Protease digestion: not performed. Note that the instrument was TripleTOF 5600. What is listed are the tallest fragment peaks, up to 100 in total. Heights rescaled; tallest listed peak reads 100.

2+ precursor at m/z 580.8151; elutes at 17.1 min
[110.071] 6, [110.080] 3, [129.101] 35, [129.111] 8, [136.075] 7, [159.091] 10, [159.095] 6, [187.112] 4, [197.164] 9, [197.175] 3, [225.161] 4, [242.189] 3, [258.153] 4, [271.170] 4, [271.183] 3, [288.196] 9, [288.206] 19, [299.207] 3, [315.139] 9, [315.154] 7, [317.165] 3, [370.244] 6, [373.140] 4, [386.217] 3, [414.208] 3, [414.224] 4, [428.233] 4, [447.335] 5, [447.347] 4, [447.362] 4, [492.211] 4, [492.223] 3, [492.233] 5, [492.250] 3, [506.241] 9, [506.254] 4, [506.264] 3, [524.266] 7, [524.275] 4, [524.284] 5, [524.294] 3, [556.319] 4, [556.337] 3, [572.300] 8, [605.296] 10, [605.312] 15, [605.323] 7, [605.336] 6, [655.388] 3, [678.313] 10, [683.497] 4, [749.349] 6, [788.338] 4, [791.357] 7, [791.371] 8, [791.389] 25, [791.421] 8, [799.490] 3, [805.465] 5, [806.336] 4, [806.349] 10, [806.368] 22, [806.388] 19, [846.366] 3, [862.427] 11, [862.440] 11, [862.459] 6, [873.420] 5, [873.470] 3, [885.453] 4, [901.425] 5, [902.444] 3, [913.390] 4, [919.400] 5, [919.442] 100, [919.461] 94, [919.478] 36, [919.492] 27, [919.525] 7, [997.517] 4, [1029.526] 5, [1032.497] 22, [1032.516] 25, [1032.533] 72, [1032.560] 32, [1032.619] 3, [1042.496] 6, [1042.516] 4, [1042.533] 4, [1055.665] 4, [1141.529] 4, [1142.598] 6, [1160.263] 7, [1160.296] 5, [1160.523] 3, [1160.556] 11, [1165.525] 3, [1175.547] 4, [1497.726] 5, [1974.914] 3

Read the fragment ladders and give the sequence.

The 2+ precursor ion, m/z 580.8151, has neutral mass 1159.616 Da.

y-ion ladder, read starting at the C-terminus, from H2O plus a proton (19.018):
y2 288.206: +269.188 = a gap consistent with L/I + R
y4 506.241: +218.035 = a gap consistent with C + D
y5 605.312: +99.071 = V
y6 791.389: +186.077 = W
y7 862.427: +71.038 = A
y8 919.442: +57.015 = G
y9 1032.533: +113.091 = L/I
Last y ion to MH+: 128.09 = K

b series from the N-terminal end, starting value H+ (1.007):
b2 242.189: +241.182 = a gap consistent with K + L/I
b3 299.207: +57.018 = G
b4 370.244: +71.037 = A
b5 556.319: +186.075 = W
b6 655.388: +99.069 = V
b8 873.420: +218.032 = a gap consistent with C + D
b9 1029.526: +156.106 = R
Whole peptide (MH+, less water) minus the last b ion: 113.09 = L/I

The steps fix KLGAWV<gap 218.032>RL, where a mass stands for residues that they leave open. L = Leu or Ile.

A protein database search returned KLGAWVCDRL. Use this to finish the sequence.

CD weighs 218.036, for the gap of 218.032.
The whole peptide comes to 1159.617 Da, against 1159.616 measured.

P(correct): 99%
Assigned peaks: y2 = 288.206; y4 = 506.241; y5 = 605.312; y6 = 791.389; y7 = 862.427; y8 = 919.442; y9 = 1032.533; b2 = 242.189; b3 = 299.207; b4 = 370.244; b5 = 556.319; b6 = 655.388; b8 = 873.420; b9 = 1029.526; y8-H2O = 901.425; b2-NH3 = 225.161; b9-H2O++ = 506.264; precursor-NH3++ = 572.300; W immonium = 159.091